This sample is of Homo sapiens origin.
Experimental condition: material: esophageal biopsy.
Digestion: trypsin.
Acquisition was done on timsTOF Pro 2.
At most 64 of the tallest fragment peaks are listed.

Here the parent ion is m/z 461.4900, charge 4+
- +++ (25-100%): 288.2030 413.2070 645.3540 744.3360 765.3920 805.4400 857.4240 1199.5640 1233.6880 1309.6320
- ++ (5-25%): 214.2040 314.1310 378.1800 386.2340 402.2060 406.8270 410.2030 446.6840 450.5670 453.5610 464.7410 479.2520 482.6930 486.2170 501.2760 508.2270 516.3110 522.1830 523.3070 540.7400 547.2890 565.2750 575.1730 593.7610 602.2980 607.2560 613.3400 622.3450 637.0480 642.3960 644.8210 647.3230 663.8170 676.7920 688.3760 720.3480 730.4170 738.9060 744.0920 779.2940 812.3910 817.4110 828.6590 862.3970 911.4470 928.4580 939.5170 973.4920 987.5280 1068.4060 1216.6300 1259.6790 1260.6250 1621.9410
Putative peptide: ALTDRYHAVGDQLDLR (prob. 90%)
Modifications: none
Intensity explained: 23%
Source protein: Envoplakin (EVPL, Q92817)
Measured neutral mass: 1841.931 Da
Residues whose order the peaks leave open: A1-H7, V9-D11, L13-D14, L15-R16
Peaks accounted for: 288.2030 = y2+ | 464.7410 = b8++ | 516.3110 = y4+ | 857.4240 = b7+ | 911.4470 = b8-NH3+ | 928.4580 = b8+ | 1199.5640 = b11+ | 1309.6320 = b12-H2O+